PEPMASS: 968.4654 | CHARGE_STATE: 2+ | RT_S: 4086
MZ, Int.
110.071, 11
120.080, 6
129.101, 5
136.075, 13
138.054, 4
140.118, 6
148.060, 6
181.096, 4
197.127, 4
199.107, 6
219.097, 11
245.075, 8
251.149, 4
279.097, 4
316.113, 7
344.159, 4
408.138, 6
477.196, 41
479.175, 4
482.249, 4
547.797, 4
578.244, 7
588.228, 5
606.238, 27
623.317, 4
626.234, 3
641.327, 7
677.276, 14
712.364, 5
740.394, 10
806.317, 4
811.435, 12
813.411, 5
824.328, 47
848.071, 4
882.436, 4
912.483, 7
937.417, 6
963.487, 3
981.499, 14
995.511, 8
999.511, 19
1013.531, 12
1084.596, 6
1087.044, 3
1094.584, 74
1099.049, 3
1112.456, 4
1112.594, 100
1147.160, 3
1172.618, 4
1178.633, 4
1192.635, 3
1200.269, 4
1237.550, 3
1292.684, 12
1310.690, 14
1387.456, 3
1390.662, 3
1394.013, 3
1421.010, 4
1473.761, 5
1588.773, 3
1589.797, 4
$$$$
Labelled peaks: 1112.594 b11, 1094.584 b11-H2O, 824.328 y7, 477.196 int PTYD, 606.238 int PTYDE, 999.511 b10, 1310.690 b13, 677.276 int PTYDEA, 981.499 b10-H2O, 136.075 Y immonium, 811.435 b8, 1292.684 b13-H2O, 219.097 y2, 740.394 b7, 245.075 int DE, 912.483 b9, 641.327 b6, 316.113 int DEA, 148.060 y1, 408.138 int YDE, 937.417 y8, 199.107 int PT, 1084.596 a11, 1473.761 b14, 806.317 y7-H2O, 479.175 int YDEA, 279.097 int YD, 181.096 int PT-H2O, 197.127 b2, 623.317 b6-H2O, 1588.773 b15, 626.234 y5
Shortlist:
#1 VPPPYSVATSLPTYDEAE | confident
Mods: none | Elemental formula: C88H130N18O31 | Monoisotopic mass: 1934.9149 Da | Precursor error: +0.7 ppm | Bonds covered: 12 of 17 | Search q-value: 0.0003 | From protein: Nedd4 family interacting protein 2 (NDFIP2, F1ML71) | Measured neutral mass: 1934.916 Da

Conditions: Material from Bos taurus was analysed. No protease was used to prepare these peptides.